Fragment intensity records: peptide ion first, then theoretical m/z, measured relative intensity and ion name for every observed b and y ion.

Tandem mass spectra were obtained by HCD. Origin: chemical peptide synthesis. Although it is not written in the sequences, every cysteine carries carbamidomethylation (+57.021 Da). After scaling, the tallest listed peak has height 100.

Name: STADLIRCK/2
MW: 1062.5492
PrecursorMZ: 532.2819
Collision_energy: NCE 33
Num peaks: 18
147.113 5 y1
189.087 50 b2
260.124 3 b3
307.143 12 y2
345.210 18 y5++
375.151 23 b4
402.723 17 y6++
438.242 49 y7++
463.245 37 y3
488.235 6 b5
488.766 29 y8++
576.329 55 y4
689.413 60 y5
757.420 5 b7
804.440 78 y6
875.477 100 y7
917.451 2 b8
976.524 3 y8

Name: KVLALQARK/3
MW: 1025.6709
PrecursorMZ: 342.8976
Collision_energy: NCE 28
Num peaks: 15
147.113 13 y1
228.171 4 b2
303.214 6 y2
308.200 17 y5++
341.255 8 b3
343.719 21 y6++
374.251 56 y3
400.261 50 y7++
412.292 41 b4
449.795 23 y8++
502.310 100 y4
525.376 14 b5
615.394 44 y5
686.431 81 y6
799.515 8 y7

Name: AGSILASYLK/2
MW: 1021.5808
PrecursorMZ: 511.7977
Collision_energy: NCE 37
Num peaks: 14
129.066 23 b2
147.113 29 y1
216.098 36 b3
260.197 43 y2
329.182 9 b4
347.710 2 y6++
423.260 22 y3
442.266 2 b5
510.292 39 y4
581.329 73 y5
694.413 100 y6
807.497 11 y7
894.529 6 y8
951.551 7 y9

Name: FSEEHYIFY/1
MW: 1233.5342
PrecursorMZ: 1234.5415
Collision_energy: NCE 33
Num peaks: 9
235.108 2 b2
329.150 2 y2
364.150 2 b3
493.193 6 b4
630.252 69 b5
742.356 5 y5
793.315 100 b6
906.399 37 b7
1053.468 8 b8

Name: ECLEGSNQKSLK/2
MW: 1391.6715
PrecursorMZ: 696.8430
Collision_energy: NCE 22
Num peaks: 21
147.113 28 y1
260.197 10 y2
290.081 48 b2
347.229 28 y3
403.165 28 b3
475.324 10 y4
495.764 3 y9++
532.207 21 b4
552.306 34 y10++
567.248 3 b10++
603.382 3 y5
623.790 3 b11++
632.322 48 y11++
717.425 14 y6
804.457 7 y7
861.479 100 y8
990.521 69 y9
1046.457 10 b9
1103.605 55 y10
1133.489 3 b10
1246.573 21 b11

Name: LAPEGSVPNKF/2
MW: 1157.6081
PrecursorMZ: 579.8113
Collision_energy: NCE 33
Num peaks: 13
166.086 9 y1
185.128 11 b2
294.181 14 y2
408.224 3 y3
487.751 100 y9++
505.277 50 y4
523.269 6 y10++
604.345 4 y5
691.377 2 y6
748.399 30 y7
877.441 15 y8
974.494 19 y9
1045.531 2 y10

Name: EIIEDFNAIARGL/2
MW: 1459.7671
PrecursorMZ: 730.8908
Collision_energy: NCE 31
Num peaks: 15
243.134 100 b2
345.224 18 y3
356.218 15 b3
416.262 54 y4
431.251 3 y8++
485.261 4 b4
529.346 29 y5
600.288 4 b5
600.383 30 y6
609.828 6 y11++
714.426 36 y7
861.494 45 y8
976.521 70 y9
1105.564 89 y10
1218.648 49 y11

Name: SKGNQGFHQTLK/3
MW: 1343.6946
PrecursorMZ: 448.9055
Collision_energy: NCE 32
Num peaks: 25
137.081 6 b3++
147.113 94 y1
216.134 35 b2
260.197 23 y2
313.685 23 y5++
361.245 23 y3
387.219 5 y6++
415.730 8 y7++
428.707 11 b8++
479.759 5 y8++
489.303 28 y4
492.736 27 b9++
536.780 11 y9++
543.260 20 b10++
565.291 100 y10++
572.279 15 b6
599.802 8 b11++
626.362 49 y5
629.339 5 y11++
719.347 6 b7
773.430 18 y6
830.452 60 y7
856.406 10 b8
958.510 7 y8
984.465 9 b9

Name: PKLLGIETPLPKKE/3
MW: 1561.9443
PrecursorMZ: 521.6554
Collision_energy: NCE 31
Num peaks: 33
148.060 20 y1
226.155 58 b2
251.155 7 y4++
276.155 23 y2
307.697 1 y5++
311.718 1 b6++
339.239 14 b3
356.224 50 y6++
376.239 10 b7++
404.250 7 y3
406.747 25 y7++
426.763 15 b8++
452.323 8 b4
471.269 4 y8++
475.289 4 b9++
501.303 100 y4
509.345 8 b5
527.811 3 y9++
556.322 15 y10++
612.864 17 y11++
614.387 12 y5
622.429 17 b6
669.406 26 y12++
708.453 2 b13++
711.440 81 y6
733.453 16 y13++
751.471 17 b7
812.488 16 y7
852.519 17 b8
941.530 9 y8
1062.656 3 b10
1111.636 6 y10
1224.720 2 y11

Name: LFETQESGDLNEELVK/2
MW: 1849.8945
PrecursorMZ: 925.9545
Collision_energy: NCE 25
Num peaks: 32
147.113 20 y1
246.181 15 y2
261.160 56 b2
359.265 13 y3
390.202 36 b3
488.308 12 y4
491.250 20 b4
617.350 9 y5
619.309 21 b5
680.833 8 y12++
731.357 9 y13++
731.393 13 y6
748.351 25 b6
795.878 16 y14++
835.383 9 b7
844.477 17 y7
869.413 11 y15++
892.405 3 b8
959.504 13 y8
1007.432 7 b9
1016.526 56 y9
1103.558 100 y10
1120.516 5 b10
1232.600 77 y11
1234.559 2 b11
1360.659 31 y12
1363.601 3 b12
1461.707 42 y13
1492.644 4 b13
1590.749 18 y14
1605.728 4 b14
1704.796 3 b15

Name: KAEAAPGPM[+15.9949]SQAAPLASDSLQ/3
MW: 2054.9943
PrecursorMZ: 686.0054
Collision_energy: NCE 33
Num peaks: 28
147.076 100 y1
200.139 3 b2
260.160 16 y2
329.182 4 b3
347.193 1 y3
361.695 3 b8++
400.219 7 b4
435.213 6 b9++
471.256 40 b5
478.729 5 b10++
542.758 8 b11++
549.251 3 y5
568.309 4 b6
578.277 19 b12++
613.795 12 b13++
620.289 2 y6
625.330 15 b7
662.322 4 b14++
718.864 4 b15++
722.383 1 b8
754.382 3 b16++
830.425 12 y8
869.419 4 b9
901.463 2 y9
956.451 3 b10
1084.509 2 b11
1155.546 2 b12
1226.583 12 b13

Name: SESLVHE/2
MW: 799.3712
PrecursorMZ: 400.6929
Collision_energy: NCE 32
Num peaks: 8
148.060 3 y1
217.082 26 b2
285.119 100 y2
304.114 2 b3
384.188 23 y3
497.272 5 y4
584.304 28 y5
713.346 2 y6

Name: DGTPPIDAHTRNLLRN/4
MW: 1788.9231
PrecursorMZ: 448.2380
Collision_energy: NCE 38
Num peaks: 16
133.061 16 y1
173.056 19 b2
274.103 12 b3
289.162 5 y2
341.865 6 y8+++
365.544 5 y9+++
443.764 21 y7++
473.932 29 y12+++
506.283 17 y13+++
512.294 17 y8++
515.330 3 y4
547.812 71 y9++
605.326 100 y10++
629.373 6 y5
661.868 73 y11++
710.394 86 y12++

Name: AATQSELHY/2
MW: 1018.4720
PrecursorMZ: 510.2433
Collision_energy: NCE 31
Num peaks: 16
143.081 45 b2
182.081 20 y1
244.129 18 b3
319.140 68 y2
372.188 2 b4
388.682 11 y6++
419.706 4 b8++
432.224 24 y3
439.206 28 y7++
459.220 1 b5
474.725 2 y8++
561.267 14 y4
648.299 100 y5
776.357 23 y6
877.405 38 y7
948.442 4 y8